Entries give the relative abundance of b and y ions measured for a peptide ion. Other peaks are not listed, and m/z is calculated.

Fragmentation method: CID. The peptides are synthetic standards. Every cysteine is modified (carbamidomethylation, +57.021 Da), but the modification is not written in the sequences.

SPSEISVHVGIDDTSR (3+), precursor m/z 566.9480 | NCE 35
- m/z 175.119: 9 y1
- m/z 182.103: 1 y3++
- m/z 185.092: 127 b2
- m/z 262.151: 18 y2
- m/z 272.124: 26 b3
- m/z 297.130: 6 y5++
- m/z 353.672: 19 y6++
- m/z 363.199: 112 y3
- m/z 382.183: 10 y7++
- m/z 401.167: 92 b4
- m/z 419.209: 397 b8++
- m/z 431.717: 94 y8++
- m/z 468.743: 174 b9++
- m/z 478.226: 133 y4
- m/z 497.254: 122 b10++
- m/z 500.246: 274 y9++
- m/z 514.251: 84 b5
- m/z 549.781: 204 y10++
- m/z 593.253: 820 y5
- m/z 593.297: 820 y11++
- m/z 601.283: 20 b6
- m/z 611.309: 80 b12++
- m/z 649.839: 575 y12++
- m/z 668.823: 83 b13++
- m/z 700.351: 34 b7
- m/z 706.337: 120 y6
- m/z 714.360: 372 y13++
- m/z 719.346: 144 b14++
- m/z 757.876: 999 y14++
- m/z 762.862: 53 b15++
- m/z 763.358: 567 y7
- m/z 806.402: 62 y15++
- m/z 837.410: 101 b8
- m/z 862.427: 201 y8
- m/z 936.479: 15 b9
- m/z 993.500: 23 b10
- m/z 999.485: 46 y9
- m/z 1098.554: 6 y10
- m/z 1106.584: 2 b11
- m/z 1185.586: 8 y11
- m/z 1221.611: 1 b12
- m/z 1298.670: 2 y12

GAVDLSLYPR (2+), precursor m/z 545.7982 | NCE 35
- m/z 175.119: 41 y1
- m/z 228.134: 80 b3
- m/z 272.172: 570 y2
- m/z 318.179: 29 y5++
- m/z 343.161: 84 b4
- m/z 432.235: 13 y7++
- m/z 435.235: 999 y3
- m/z 456.245: 451 b5
- m/z 481.769: 251 y8++
- m/z 517.287: 10 y9++
- m/z 635.351: 736 y5
- m/z 656.361: 488 b7
- m/z 748.435: 165 y6
- m/z 819.425: 436 b8
- m/z 863.462: 272 y7
- m/z 916.477: 29 b9
- m/z 962.531: 25 y8

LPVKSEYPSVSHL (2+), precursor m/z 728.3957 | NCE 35
- m/z 211.144: 17 b2
- m/z 269.161: 72 y2
- m/z 310.213: 98 b3
- m/z 320.177: 17 y6++
- m/z 356.193: 136 y3
- m/z 409.226: 89 b7++
- m/z 438.307: 147 b4
- m/z 455.261: 68 y4
- m/z 466.230: 27 y8++
- m/z 501.269: 15 b9++
- m/z 525.340: 50 b5
- m/z 542.293: 112 y5
- m/z 573.793: 270 y10++
- m/z 594.319: 60 b11++
- m/z 623.327: 208 y11++
- m/z 639.346: 590 y6
- m/z 654.382: 636 b6
- m/z 662.848: 361 b12++
- m/z 671.854: 999 y12++
- m/z 802.409: 288 y7
- m/z 817.445: 428 b7
- m/z 914.498: 63 b8
- m/z 931.452: 140 y8
- m/z 1001.530: 63 b9
- m/z 1018.484: 624 y9
- m/z 1100.599: 268 b10
- m/z 1146.579: 206 y10
- m/z 1187.631: 176 b11
- m/z 1245.647: 95 y11
- m/z 1324.690: 5 b12
- m/z 1342.700: 9 y12

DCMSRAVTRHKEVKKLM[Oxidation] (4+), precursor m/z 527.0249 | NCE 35
- m/z 166.053: 21 y1
- m/z 179.114: 1 y4+++
- m/z 204.120: 2 y3++
- m/z 212.137: 3 y5+++
- m/z 255.151: 2 y6+++
- m/z 268.167: 9 y4++
- m/z 276.065: 70 b2
- m/z 279.137: 22 y2
- m/z 297.849: 6 y7+++
- m/z 317.701: 234 y5++
- m/z 325.623: 11 b5++
- m/z 343.536: 10 y8+++
- m/z 361.141: 16 b6++
- m/z 382.223: 23 y6++
- m/z 395.569: 6 y9+++
- m/z 405.522: 5 b10+++
- m/z 407.105: 53 b3
- m/z 407.232: 53 y3
- m/z 429.252: 14 y10+++
- m/z 446.270: 54 y7++
- m/z 448.220: 90 b11+++
- m/z 461.199: 21 b8++
- m/z 462.275: 24 y11+++
- m/z 485.954: 70 y12+++
- m/z 491.235: 233 b12+++
- m/z 494.137: 117 b4
- m/z 514.800: 108 y8++
- m/z 535.327: 80 y4
- m/z 539.250: 37 b9++
- m/z 566.956: 133 b14+++
- m/z 566.998: 133 y14+++
- m/z 592.850: 40 y9++
- m/z 607.779: 99 b10++
- m/z 609.654: 87 b15+++
- m/z 610.678: 999 y15+++
- m/z 634.396: 109 y5
- m/z 643.374: 168 y10++
- m/z 647.349: 127 b16+++
- m/z 650.238: 30 b5
- m/z 664.022: 150 y16+++
- m/z 671.827: 172 b11++
- m/z 692.908: 31 y11++
- m/z 721.276: 33 b6
- m/z 728.427: 72 y12++
- m/z 736.348: 241 b12++
- m/z 763.438: 34 y6
- m/z 785.883: 7 b13++
- m/z 806.477: 4 y13++
- m/z 820.344: 6 b7
- m/z 849.930: 13 b14++
- m/z 849.993: 13 y14++
- m/z 891.533: 3 y7
- m/z 913.977: 2 b15++
- m/z 915.514: 3 y15++
- m/z 921.392: 2 b8
- m/z 970.519: 1 b16++
- m/z 1028.592: 3 y8
- m/z 1077.493: 1 b9
- m/z 1214.552: 1 b10

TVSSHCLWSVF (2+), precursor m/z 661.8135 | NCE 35
- m/z 201.123: 9 b2
- m/z 265.155: 84 y2
- m/z 288.155: 4 b3
- m/z 352.187: 124 y3
- m/z 375.187: 6 b4
- m/z 393.184: 4 b7++
- m/z 486.224: 72 b8++
- m/z 512.246: 85 b5
- m/z 518.239: 3 y8++
- m/z 529.740: 209 b9++
- m/z 538.266: 190 y4
- m/z 561.755: 377 y9++
- m/z 579.274: 999 b10++
- m/z 651.350: 23 y5
- m/z 672.277: 6 b6
- m/z 785.361: 236 b7
- m/z 811.381: 13 y6
- m/z 948.440: 13 y7
- m/z 971.440: 817 b8
- m/z 1035.472: 10 y8
- m/z 1058.472: 267 b9
- m/z 1122.504: 96 y9
- m/z 1157.541: 112 b10
- m/z 1221.572: 1 y10

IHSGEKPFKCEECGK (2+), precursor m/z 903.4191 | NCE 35
- m/z 251.150: 13 b2
- m/z 338.182: 183 b3
- m/z 364.165: 309 y3
- m/z 395.204: 9 b4
- m/z 493.208: 256 y4
- m/z 524.246: 596 b5
- m/z 622.250: 166 y5
- m/z 641.800: 82 y10++
- m/z 652.341: 503 b6
- m/z 706.321: 95 y11++
- m/z 734.832: 128 y12++
- m/z 749.394: 59 b7
- m/z 782.281: 349 y6
- m/z 801.856: 42 b13++
- m/z 830.366: 223 b14++
- m/z 846.877: 167 y14++
- m/z 910.376: 24 y7
- m/z 1024.557: 234 b9
- m/z 1057.444: 31 y8
- m/z 1154.497: 999 y9
- m/z 1184.588: 62 b10
- m/z 1282.592: 190 y10
- m/z 1313.631: 97 b11
- m/z 1411.634: 63 y11
- m/z 1442.673: 83 b12
- m/z 1468.656: 113 y12
- m/z 1555.688: 85 y13